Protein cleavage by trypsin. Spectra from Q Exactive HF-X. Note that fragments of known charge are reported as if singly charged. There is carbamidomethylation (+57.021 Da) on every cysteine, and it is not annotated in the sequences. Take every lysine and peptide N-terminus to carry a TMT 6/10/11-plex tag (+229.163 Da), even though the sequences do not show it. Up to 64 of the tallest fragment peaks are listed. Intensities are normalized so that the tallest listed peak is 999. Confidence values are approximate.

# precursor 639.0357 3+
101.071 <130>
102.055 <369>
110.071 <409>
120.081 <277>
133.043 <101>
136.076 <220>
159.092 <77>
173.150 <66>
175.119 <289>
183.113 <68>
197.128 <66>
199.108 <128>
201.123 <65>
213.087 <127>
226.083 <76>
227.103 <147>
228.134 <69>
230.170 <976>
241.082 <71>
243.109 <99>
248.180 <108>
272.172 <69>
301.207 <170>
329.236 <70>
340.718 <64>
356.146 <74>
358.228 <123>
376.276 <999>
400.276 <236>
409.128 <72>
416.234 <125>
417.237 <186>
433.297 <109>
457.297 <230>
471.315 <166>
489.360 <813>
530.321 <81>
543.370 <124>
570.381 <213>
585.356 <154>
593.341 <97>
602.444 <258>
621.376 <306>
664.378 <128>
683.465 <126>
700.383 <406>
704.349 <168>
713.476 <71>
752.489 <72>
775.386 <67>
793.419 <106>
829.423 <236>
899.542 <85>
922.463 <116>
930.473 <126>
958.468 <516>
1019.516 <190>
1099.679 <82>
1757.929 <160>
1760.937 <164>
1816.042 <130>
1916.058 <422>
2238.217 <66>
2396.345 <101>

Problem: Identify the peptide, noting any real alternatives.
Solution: AVANDEELNQLLK, 0.99

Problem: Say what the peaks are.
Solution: {"101.071": "Q immonium", "102.055": "E immonium", "230.170": "cleaved tag", "301.207": "b1", "376.276": "y1", "400.276": "b2", "471.315": "b3", "489.360": "y2", "585.356": "b4", "602.444": "y3", "700.383": "b5", "713.476": "y4-NH3", "829.423": "b6", "930.473": "a7", "958.468": "b7"}